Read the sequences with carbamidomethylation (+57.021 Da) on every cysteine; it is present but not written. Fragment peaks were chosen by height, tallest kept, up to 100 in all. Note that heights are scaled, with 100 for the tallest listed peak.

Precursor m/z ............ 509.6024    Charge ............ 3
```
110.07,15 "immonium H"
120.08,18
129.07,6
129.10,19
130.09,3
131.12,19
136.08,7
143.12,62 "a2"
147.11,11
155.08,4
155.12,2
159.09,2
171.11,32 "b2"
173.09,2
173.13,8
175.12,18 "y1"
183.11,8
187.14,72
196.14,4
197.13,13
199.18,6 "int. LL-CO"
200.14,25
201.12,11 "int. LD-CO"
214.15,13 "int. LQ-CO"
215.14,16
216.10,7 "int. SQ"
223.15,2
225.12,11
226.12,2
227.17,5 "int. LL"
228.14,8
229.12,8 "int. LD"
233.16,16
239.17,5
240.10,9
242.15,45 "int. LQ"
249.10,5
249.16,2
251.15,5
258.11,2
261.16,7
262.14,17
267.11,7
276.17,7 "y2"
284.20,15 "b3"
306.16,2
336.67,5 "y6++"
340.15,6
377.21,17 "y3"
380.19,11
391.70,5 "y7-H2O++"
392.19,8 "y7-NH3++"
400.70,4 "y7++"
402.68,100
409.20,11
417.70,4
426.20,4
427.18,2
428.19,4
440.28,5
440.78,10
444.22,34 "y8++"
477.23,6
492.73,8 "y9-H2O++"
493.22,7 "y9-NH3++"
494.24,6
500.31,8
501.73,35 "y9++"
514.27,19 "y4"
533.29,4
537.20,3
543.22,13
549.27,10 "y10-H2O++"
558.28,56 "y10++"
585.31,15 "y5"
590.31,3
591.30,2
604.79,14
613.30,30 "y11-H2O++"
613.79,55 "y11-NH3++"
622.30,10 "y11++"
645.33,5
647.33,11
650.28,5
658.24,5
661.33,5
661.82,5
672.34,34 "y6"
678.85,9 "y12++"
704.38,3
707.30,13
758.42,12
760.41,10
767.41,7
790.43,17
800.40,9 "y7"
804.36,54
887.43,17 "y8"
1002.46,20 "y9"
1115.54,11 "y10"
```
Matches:
- GLLQLDSQSAHTTR, 0.99
Mods: none
Mass error: +0.3 ppm
Share of listed intensity explained: 48%
Protein: Cysteine proteinase (PSYICH_LOCUS10992, A0A9P0D6J4)
Residues: 525-538
Protein's organism: Psylliodes chrysocephalus
Observed mass: 1525.785 Da

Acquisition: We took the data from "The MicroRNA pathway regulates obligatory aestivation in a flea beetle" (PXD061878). The sample material stems from Psylliodes chrysocephalus. The sample: material: whole body, adult females (pool of 4). Digestion protease: trypsin. Precursors were fragmented using HCD; instrument: Q Exactive.